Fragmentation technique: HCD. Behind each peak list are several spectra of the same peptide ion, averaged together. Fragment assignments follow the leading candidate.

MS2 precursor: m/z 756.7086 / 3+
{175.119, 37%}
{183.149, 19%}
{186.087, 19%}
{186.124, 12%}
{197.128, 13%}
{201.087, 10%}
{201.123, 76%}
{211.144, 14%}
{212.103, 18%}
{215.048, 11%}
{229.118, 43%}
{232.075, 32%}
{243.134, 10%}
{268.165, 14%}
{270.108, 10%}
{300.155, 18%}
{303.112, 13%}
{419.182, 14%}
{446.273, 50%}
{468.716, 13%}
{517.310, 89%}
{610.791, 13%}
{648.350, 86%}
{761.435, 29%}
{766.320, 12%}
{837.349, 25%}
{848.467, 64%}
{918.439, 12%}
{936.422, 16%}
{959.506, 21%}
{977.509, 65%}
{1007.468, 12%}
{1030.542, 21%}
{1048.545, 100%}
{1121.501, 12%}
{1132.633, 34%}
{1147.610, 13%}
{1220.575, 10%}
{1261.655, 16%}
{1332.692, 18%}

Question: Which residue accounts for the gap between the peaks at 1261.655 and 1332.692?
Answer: The peaks are 71.037 apart, matching alanine (A) with residue mass 71.037.

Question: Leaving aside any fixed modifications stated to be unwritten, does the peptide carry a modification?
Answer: Yes, specifically carbamidomethylation on C2.

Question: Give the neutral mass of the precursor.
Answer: 2267.104 Da, the result of (m/z minus 1.00728) times 3.

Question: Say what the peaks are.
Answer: 175.12 = y1 | 186.09 = int(AN) | 186.12 = y3-H2O^2+ | 201.09 = int(AE) | 201.12 = int(SL) | 232.08 = b2 | 300.16 = int(VAE) | 303.11 = b3 | 446.27 = y4 | 517.31 = y5 | 648.35 = y6 | 761.44 = y7 | 766.32 = b7 | 837.35 = b8 | 848.47 = y8 | 936.42 = b9 | 959.51 = y9-H2O | 977.51 = y9 | 1007.47 = b10 | 1030.54 = y10-H2O | 1048.55 = y10 | 1121.50 = b11 | 1147.61 = y11 | 1220.58 = b12 | 1261.66 = y12 | 1332.69 = y13

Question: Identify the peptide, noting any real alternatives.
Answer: AC(+57.02)ATSFQAVANVAESLMAGTIR
Assignment confidence: 99%

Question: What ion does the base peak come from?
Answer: The peak at m/z 1048.545 is the ion y10, which here means the last 10 residues (AESLMAGTIR), charge 1+.